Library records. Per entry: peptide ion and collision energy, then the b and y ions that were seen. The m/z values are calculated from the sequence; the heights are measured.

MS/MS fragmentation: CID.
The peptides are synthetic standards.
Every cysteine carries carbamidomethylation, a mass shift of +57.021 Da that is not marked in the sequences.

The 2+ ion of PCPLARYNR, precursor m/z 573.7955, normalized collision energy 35
175.119 15 y1
258.091 85 b2
289.162 5 y2
340.185 1 y5^2+
348.187 1 b6^2+
355.143 4 b3
445.254 100 y7^2+
452.225 26 y3
468.228 8 b4
486.740 8 b8^2+
525.269 72 y8^2+
539.265 9 b5
608.326 6 y4
679.363 9 y5
695.366 14 b6
792.448 4 y6
858.429 5 b7
889.500 62 y7
972.472 55 b8
1049.531 2 y8

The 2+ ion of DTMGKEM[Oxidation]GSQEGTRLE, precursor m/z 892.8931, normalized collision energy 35
261.145 1 y2
348.122 1 b3
405.144 4 b4
417.246 7 y3
460.228 1 y8^2+
477.189 1 b9^2+
518.293 10 y4
533.239 8 b5
541.218 4 b10^2+
562.256 1 y10^2+
575.315 31 y5
605.739 4 b11^2+
634.250 4 b12^2+
662.281 14 b6
684.774 5 b13^2+
690.825 7 y12^2+
704.357 20 y6
719.336 21 y13^2+
762.825 24 b14^2+
784.856 27 y14^2+
809.317 19 b7
819.367 63 b15^2+
832.416 12 y7
835.380 100 y15^2+
866.338 18 b8
919.448 10 y8
953.370 3 b9
976.469 32 y9
1081.429 6 b10
1123.505 20 y10
1210.471 12 b11
1252.547 31 y11
1267.493 1 b12
1368.541 2 b13
1380.642 4 y12
1437.664 7 y13
1568.704 1 y14
1669.752 1 y15

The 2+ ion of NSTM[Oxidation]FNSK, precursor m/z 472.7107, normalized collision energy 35
147.113 2 y1
202.082 31 b2
234.145 9 y2
248.132 1 y4^2+
303.130 2 b3
321.649 3 y5^2+
348.188 13 y3
372.173 19 y6^2+
415.689 41 y7^2+
450.165 15 b4
495.256 35 y4
597.234 5 b5
642.292 51 y5
711.277 6 b6
743.339 100 y6
798.309 7 b7
830.371 7 y7

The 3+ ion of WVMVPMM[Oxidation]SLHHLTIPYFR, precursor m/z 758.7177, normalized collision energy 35
243.129 1 y3^2+
286.155 10 b2
322.187 1 y2
348.197 1 y5^2+
417.195 10 b3
455.263 1 y7^2+
485.251 1 y3
516.264 6 b4
523.793 1 y8^2+
582.303 5 y4
592.322 2 y9^2+
613.317 1 b5
614.787 1 b10^2+
692.380 1 y11^2+
695.388 2 y5
739.859 12 b12^2+
765.898 1 y12^2+
790.383 1 b13^2+
796.435 3 y6
831.418 1 y13^2+
846.925 1 b14^2+
879.945 100 y14^2+
891.393 1 b7
895.451 1 b15^2+
909.519 2 y7
929.479 21 y15^2+
978.425 1 b8
1044.533 4 y17^2+
1046.578 2 y8
1050.517 1 b17^2+
1091.509 1 b9
1183.637 1 y9
1228.568 1 b10
1296.721 1 y10
1365.626 1 b11
1383.753 1 y11
1530.789 1 y12
1579.758 1 b13
1661.829 1 y13
1758.882 1 y14
1789.895 1 b15